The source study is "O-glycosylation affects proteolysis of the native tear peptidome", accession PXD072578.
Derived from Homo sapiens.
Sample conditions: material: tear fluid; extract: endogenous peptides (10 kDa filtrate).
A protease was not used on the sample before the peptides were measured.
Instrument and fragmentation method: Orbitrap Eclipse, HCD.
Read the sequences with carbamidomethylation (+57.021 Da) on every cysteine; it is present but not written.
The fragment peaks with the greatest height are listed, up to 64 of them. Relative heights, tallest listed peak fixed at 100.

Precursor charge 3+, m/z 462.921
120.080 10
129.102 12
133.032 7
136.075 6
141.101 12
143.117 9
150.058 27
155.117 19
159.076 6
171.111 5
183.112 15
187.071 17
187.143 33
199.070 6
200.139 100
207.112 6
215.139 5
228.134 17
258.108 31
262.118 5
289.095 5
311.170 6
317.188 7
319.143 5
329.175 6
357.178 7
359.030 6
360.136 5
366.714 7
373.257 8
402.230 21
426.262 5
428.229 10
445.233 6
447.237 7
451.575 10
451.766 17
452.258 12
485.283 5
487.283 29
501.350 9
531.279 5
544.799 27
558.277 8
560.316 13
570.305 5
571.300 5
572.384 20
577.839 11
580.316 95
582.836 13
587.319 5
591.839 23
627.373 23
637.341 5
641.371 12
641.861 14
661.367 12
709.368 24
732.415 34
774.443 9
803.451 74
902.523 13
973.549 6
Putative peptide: NIADAVACAKRVV (confidence 99%)
Formula: C58H103N19O18S | Theoretical neutral mass: 1385.7449 Da | Cleavages seen: 9 of 12 | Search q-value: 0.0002 | From protein: Lysozyme C (LYZ, P61626) | Organism: Homo sapiens | Neutral mass: 1385.741 Da | Residues the ladder does not order: N1-I2, R11-V13
Identified fragments:
143.117  int(AV-CO)
159.076  int(AD-CO)
171.111  int(AV)
187.071  int(AD)
200.139  a2+
228.134  b2+
258.108  int(ADA)
357.178  int(ADAV)
366.714  y6++
373.257  y3+
402.230  y7++
451.766  y8++
487.283  y9++
501.350  y4+
544.799  y10++
571.300  y11-H2O++
572.384  y5+
580.316  y11++
637.341  b7-H2O+
732.415  y6+
803.451  y7+
902.523  y8+
973.549  y9+